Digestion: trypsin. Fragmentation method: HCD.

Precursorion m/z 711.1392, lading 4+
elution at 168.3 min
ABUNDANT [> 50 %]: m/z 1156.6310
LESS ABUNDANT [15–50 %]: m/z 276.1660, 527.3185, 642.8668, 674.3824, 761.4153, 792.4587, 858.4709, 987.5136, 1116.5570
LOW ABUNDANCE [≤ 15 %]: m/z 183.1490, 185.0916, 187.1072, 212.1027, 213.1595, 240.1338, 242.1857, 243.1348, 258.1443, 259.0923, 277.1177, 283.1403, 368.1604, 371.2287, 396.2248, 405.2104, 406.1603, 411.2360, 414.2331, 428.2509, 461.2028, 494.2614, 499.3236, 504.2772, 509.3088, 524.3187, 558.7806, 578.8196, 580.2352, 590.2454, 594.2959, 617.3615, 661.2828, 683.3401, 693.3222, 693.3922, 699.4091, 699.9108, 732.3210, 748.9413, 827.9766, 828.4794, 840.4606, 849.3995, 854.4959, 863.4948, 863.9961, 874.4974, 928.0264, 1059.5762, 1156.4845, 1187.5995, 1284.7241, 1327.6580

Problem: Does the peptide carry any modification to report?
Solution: No modifications to list.

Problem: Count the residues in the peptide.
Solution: The peptide is 27 residues long.

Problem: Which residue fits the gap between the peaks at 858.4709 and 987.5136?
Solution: A difference of 129.0427 is observed; it matches glutamate (E), residue mass 129.0426.

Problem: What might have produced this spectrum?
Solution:
- KGELVPSFEEAASVLKPGQISGIVETR, probability 0.98

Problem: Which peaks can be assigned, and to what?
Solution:
1156.63: y(11)
527.32: b(5)
761.42: y(7)
858.47: b(8)
987.51: b(9)
792.46: y(15) 2+
674.38: y(6)
1116.56: b(10)
642.87: y(12) 2+
276.17: y(2)
504.28: y(4)
242.19: int. LK
590.25: int. PSFEE
828.48: y(16) 2+ isotope
578.82: y(11) 2+
499.32: a(5)
827.98: y(16) 2+
864.00: y(17) 2+ isotope
699.91: y(13) 2+ isotope
699.41: y(13) 2+
874.50: y(8)
863.49: y(17) 2+
283.14: int. PGQ
558.78: b(10) 2+
461.20: int. PSFE
693.39: b(7)-H2O
1059.58: y(10)
240.13: int. ASV-H2O
1187.60: b(11)
1284.72: y(12)
428.25: b(4)
661.28: int. PSFEEA
187.11: int. SV
277.12: int. FE
371.23: int. ASVL
396.22: int. PGQI
258.14: int. ASV
405.21: y(3)
748.94: y(14) 2+
259.09: int. EE
617.36: y(5)
494.26: b(9) 2+
1327.66: b(13)-H2O
411.24: int. KPGQ
406.16: int. FEE
185.09: int. PS
509.31: b(5)-H2O
594.30: b(11) 2+
840.46: b(8)-H2O
213.16: int. LV
854.50: y(17)-H2O 2+
243.13: int. EL

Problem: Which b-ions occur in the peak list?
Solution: b4, b5, b8, b9, b10 and b11.